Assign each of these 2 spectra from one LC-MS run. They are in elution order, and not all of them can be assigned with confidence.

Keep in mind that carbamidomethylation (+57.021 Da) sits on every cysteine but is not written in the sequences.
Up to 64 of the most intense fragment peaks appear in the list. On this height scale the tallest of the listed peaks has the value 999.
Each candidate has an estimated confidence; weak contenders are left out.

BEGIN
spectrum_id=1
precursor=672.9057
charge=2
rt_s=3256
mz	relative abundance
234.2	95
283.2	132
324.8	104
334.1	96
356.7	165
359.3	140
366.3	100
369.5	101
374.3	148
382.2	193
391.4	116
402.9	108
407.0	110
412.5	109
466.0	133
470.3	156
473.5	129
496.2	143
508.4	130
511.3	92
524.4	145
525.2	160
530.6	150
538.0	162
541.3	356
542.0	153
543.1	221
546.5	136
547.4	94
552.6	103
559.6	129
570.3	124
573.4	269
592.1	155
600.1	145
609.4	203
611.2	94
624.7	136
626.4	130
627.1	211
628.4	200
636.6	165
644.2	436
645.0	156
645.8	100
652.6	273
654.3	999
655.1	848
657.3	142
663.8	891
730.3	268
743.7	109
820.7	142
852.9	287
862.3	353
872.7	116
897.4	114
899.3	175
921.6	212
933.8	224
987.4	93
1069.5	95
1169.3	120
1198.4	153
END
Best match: none found
Precursor neutral mass: 1343.797 Da

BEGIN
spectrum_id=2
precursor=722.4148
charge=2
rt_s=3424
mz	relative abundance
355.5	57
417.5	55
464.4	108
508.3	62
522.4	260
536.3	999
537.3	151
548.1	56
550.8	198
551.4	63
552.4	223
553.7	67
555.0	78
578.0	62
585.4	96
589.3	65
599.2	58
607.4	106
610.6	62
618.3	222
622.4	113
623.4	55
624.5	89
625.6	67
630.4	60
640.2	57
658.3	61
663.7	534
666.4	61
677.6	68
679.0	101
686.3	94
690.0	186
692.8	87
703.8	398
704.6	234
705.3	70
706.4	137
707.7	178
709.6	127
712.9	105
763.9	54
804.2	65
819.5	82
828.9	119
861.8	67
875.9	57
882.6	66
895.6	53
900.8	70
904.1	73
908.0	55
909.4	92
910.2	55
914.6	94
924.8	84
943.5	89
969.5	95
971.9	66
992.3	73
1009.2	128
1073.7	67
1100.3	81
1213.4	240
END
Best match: no reliable match
Precursor neutral mass: 1442.815 Da

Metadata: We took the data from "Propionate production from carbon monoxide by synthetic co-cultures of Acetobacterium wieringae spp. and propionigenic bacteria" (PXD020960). Species in the dataset: Acetobacterium wieringae and Anaerotignum neopropionicum DSM 3847. Sample details: strain: Acetobacterium wieringae strain JM + Anaerotignum neopropionicum DSM 3847; material: cell pellet; treatment: carbon monoxide with 20 mM acetate; medium: basal medium with 1 mM formate, 0.1 g/L yeast extract, 20 mM acetate, CO/N2/CO2 (50:30:20) headspace; time: day 15; extract: SDS lysate, in-gel trypsin digest; fraction: gel slice 1. Proteins were subjected to digestion with trypsin. Recorded with CID fragmentation (instrument: LTQ Orbitrap). Fragments were measured at unit resolution, so match them within 0.5 m/z.